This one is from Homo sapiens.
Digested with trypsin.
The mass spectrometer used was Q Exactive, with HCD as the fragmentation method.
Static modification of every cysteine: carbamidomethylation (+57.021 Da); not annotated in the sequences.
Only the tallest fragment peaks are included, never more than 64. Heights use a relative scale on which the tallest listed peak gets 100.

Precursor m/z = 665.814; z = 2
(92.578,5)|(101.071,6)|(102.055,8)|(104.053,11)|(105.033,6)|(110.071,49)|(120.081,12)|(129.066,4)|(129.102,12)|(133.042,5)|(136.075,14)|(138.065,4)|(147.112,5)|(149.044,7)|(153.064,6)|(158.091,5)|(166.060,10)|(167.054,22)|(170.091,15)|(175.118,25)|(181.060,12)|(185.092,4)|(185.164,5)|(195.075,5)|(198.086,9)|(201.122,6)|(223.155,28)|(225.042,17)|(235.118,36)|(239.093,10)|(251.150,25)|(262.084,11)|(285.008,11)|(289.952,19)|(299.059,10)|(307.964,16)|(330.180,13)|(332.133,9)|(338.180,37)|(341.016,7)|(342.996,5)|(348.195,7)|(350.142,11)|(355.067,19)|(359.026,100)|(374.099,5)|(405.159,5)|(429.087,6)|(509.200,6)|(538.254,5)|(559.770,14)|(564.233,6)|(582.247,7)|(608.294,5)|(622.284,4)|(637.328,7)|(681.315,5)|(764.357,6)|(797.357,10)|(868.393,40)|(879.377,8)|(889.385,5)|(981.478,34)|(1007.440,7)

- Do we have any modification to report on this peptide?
  No, there is none to report.

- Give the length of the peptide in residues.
  Peptide length = 11 residues.

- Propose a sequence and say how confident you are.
    DPHLACVAYER	0.99

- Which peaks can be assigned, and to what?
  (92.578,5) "?"|(101.071,6) "?"|(102.055,8) "imm. E"|(104.053,11) "?"|(105.033,6) "?"|(110.071,49) "imm. H"|(120.081,12) "?"|(129.066,4) "?"|(129.102,12) "?"|(133.042,5) "imm. C(cam)"|(136.075,14) "imm. Y"|(138.065,4) "?"|(147.112,5) "?"|(149.044,7) "?"|(153.064,6) "?"|(158.091,5) "y_1-NH3+"|(166.060,10) "?"|(167.054,22) "?"|(170.091,15) "?"|(175.118,25) "y_1+"|(181.060,12) "?"|(185.092,4) "a_2+"|(185.164,5) "?"|(195.075,5) "b_2-H2O+"|(198.086,9) "?"|(201.122,6) "?"|(223.155,28) "?"|(225.042,17) "?"|(235.118,36) "?"|(239.093,10) "?"|(251.150,25) "?"|(262.084,11) "?"|(285.008,11) "?"|(289.952,19) "?"|(299.059,10) "?"|(307.964,16) "?"|(330.180,13) "?"|(332.133,9) "b_3-H2O+"|(338.180,37) "?"|(341.016,7) "?"|(342.996,5) "?"|(348.195,7) "?"|(350.142,11) "b_3+"|(355.067,19) "?"|(359.026,100) "?"|(374.099,5) "?"|(405.159,5) "?"|(429.087,6) "?"|(509.200,6) "?"|(538.254,5) "y_4+"|(559.770,14) "y_9++"|(564.233,6) "?"|(582.247,7) "?"|(608.294,5) "y_10++"|(622.284,4) "?"|(637.328,7) "y_5+"|(681.315,5) "?"|(764.357,6) "?"|(797.357,10) "y_6+"|(868.393,40) "y_7+"|(879.377,8) "?"|(889.385,5) "?"|(981.478,34) "y_8+"|(1007.440,7) "?"

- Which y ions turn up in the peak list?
  y1, y4, y5, y6, y7, y8, y9 and y10.

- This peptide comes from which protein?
  Clathrin heavy chain 2 (CLTCL1, P53675), residues 913 to 923; number of other genes with the same peptide: 1.

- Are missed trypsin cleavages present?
  Count: 0.